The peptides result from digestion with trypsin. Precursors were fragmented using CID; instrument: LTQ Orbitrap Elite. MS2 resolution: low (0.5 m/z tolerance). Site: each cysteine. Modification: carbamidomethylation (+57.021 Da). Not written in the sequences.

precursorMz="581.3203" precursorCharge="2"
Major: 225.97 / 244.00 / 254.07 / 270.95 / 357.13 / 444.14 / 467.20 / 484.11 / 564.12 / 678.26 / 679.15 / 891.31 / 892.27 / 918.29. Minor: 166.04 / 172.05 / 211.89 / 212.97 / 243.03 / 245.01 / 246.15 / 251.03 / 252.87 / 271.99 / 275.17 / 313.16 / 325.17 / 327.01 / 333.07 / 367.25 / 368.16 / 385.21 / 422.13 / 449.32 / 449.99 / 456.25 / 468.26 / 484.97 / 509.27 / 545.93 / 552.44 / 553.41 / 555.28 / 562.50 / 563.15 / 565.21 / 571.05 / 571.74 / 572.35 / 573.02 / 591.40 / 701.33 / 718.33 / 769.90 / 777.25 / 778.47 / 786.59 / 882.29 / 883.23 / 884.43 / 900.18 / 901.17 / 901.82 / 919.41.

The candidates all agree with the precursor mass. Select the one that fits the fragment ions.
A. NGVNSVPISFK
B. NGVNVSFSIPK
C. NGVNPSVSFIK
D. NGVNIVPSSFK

Final answer: B, NGVNVSFSIPK. A count of matched b and y ions gives 7 for A, 14 for B, 5 for C and 8 for D.

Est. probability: 0.99
Identified fragments: 172.05: b2+, 225.97: y2-H2O+, 243.03: a3+, 244.00: y2+, 254.07: b3-NH3+, 270.95: b3+, 357.13: y3+, 368.16: b4-NH3+, 444.14: y4+, 484.11: b5+, 484.97: b5+ M+1, 591.40: y5+, 678.26: y6+, 679.15: y6+ M+1, 718.33: b7+, 891.31: y8+, 892.27: y8+ M+1, 918.29: b9+, 919.41: b9+ M+1